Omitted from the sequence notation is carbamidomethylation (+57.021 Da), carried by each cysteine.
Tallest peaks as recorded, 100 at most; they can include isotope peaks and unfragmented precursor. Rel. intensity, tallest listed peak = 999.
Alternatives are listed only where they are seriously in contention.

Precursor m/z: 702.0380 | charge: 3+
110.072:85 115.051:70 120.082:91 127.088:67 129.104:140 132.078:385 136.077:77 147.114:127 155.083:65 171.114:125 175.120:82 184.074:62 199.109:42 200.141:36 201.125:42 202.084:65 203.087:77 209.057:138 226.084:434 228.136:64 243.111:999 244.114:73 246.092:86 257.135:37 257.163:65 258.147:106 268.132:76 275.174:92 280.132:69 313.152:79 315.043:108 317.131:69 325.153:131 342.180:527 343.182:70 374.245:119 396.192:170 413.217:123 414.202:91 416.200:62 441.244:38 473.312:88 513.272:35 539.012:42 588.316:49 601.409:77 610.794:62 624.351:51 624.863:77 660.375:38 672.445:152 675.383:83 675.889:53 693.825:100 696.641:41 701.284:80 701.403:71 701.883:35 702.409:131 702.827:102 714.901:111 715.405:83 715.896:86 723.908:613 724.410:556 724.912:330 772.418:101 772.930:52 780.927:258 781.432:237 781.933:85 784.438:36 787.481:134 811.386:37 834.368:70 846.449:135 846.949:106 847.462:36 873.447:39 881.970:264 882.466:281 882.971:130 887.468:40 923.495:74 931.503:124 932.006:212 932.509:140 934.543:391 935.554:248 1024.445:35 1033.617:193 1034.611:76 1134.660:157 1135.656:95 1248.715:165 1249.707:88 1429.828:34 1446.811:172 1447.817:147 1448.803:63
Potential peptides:
  NQVAMNPTN[+0.9840]TIFDAKRLIG (prob. 90%)
Theoretical neutral mass: 2103.0783 Da
Matched intensity: 60%
From protein: Heat shock-related 70 kDa protein 2 (HSPA2, P54652)
Location: 58-76
Organism: Homo sapiens
Observed mass: 2103.092 Da
Fragment assignments: imm F at 120.08; y2-18 at 171.11; internal PT at 199.11; internal AK at 200.14; internal AM at 203.09; b2-17 at 226.08; internal QV at 228.14; b2 at 243.11; b2 M+1 at 244.11; internal MN at 246.09; internal NPT at 313.15; internal AMN at 317.13; b3-17 at 325.15; b3 at 342.18; b3 M+1 at 343.18; b4-17 at 396.19; b4 at 413.22; internal VAMN at 416.20; y16^3 at 588.32; y11^2 at 624.86; y12^2 at 675.38; y12^2 M+1 at 675.89; y13-18^2 at 714.90; y13-18^2 M+1 at 715.41; y13^2 at 723.91; y13^2 M+1 at 724.41; y13^2 M+2 at 724.91; y14-17^2 at 772.42; y14^2 at 780.93; y14^2 M+1 at 781.43; y14^2 M+2 at 781.93; y15^2 at 846.45; y15^2 M+1 at 846.95; y16-17^2 at 873.45; y16^2 at 881.97; y16^2 M+1 at 882.47; y16^2 M+2 at 882.97; y17^2 at 931.50; y17^2 M+1 at 932.01; y17^2 M+2 at 932.51; y11 at 1248.72; y13 at 1446.81; y13 M+1 at 1447.82

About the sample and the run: The sample was obtained from Homo sapiens. Fragmentation type: HCD.